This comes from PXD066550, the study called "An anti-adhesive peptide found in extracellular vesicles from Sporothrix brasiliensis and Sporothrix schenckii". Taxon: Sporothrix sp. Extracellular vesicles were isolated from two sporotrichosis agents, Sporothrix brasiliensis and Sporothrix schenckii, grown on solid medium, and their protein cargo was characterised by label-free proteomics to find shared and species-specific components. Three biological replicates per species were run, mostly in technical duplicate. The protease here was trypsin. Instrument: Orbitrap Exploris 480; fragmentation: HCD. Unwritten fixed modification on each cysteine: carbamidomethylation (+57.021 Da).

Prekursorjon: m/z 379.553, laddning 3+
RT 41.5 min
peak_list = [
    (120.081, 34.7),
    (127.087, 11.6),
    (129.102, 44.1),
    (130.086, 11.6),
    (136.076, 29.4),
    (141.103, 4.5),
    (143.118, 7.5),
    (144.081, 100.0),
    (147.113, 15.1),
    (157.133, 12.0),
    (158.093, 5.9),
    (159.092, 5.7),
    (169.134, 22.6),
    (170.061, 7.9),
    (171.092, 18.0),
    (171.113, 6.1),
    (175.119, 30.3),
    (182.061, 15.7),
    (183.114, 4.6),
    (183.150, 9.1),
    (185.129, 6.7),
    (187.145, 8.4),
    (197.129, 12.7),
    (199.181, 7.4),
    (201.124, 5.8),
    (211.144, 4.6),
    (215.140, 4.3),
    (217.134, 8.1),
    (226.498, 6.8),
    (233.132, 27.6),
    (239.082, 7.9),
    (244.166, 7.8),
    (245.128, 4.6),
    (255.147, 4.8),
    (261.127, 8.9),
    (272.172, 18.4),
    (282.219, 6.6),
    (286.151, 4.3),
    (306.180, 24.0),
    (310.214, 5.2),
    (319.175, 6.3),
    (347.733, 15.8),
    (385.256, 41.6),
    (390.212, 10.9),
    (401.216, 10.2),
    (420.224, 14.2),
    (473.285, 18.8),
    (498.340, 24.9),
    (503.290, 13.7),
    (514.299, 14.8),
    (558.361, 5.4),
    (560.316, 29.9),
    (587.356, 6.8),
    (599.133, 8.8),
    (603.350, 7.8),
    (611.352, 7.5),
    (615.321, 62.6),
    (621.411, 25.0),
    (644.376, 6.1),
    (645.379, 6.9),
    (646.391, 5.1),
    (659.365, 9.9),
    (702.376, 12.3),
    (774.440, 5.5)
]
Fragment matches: 157.13: a2, 158.09: y1-NH3, 175.12: y1, 185.13: b2, 255.15: y2-NH3, 272.17: y2, 385.26: y3, 420.22: y7++, 587.36: y5, 702.38: y6
First choice: LALHDTTLPR, probability 0.99
Calculated monoisotopic mass: 1135.6350 Da | Intensity explained: 16% | Neutral mass: 1135.637 Da